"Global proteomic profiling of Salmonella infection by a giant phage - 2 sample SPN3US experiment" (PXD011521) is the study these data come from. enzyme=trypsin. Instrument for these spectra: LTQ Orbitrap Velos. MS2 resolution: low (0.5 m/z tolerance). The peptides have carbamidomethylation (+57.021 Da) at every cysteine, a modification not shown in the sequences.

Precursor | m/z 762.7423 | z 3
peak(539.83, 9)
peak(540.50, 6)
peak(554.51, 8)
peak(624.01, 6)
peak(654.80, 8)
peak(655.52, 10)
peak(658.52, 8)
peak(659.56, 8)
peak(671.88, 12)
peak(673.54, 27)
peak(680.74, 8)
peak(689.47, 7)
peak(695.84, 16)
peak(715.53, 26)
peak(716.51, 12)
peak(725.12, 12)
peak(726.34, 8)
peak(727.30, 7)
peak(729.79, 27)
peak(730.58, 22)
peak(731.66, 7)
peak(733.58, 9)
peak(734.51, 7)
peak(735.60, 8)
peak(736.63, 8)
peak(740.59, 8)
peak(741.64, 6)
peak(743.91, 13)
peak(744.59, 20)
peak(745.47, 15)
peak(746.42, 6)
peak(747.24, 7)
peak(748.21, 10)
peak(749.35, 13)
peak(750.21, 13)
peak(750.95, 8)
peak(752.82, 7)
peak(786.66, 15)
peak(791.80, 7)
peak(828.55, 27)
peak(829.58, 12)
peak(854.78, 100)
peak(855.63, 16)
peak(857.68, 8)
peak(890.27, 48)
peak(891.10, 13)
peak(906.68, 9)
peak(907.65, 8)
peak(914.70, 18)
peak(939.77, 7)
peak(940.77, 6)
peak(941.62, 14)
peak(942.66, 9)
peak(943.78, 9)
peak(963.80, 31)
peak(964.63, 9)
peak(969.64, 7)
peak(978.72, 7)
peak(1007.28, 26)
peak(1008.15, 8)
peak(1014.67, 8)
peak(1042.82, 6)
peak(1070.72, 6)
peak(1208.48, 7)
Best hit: DSASFAPLHNPAHLIGIAE[Methyl]ALK
Confidence in the match: 85%
Modifications: methylation on E19; Molecular formula: C104H164N28O30; Calculated monoisotopic mass: 2285.2168 Da; Mass error: -5.1 ppm; Bond coverage: 14 of 21; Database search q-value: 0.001; Stretches of unproven order: D1-S2, P7-L8, H9-N10, P11-A12, I17-E19, A20-L21
Fragment matches:
539.83 → y10^2+
624.01 → y12^2+
658.52 → y6
671.88 → y19^3+ or y13-H2O^2+
673.54 → b13^2+
715.53 → y7
716.51 → y7 isotope
729.79 → b14^2+
749.35 → y14^2+
786.66 → b15^2+
828.55 → y8
829.58 → y8 isotope
854.78 → y16^2+
890.27 → y17^2+
941.62 → y9
942.66 → y9 isotope
963.80 → y18^2+
978.72 → b19^2+
1007.28 → y19^2+
1042.82 → y20^2+
1070.72 → b21^2+
1208.48 → b12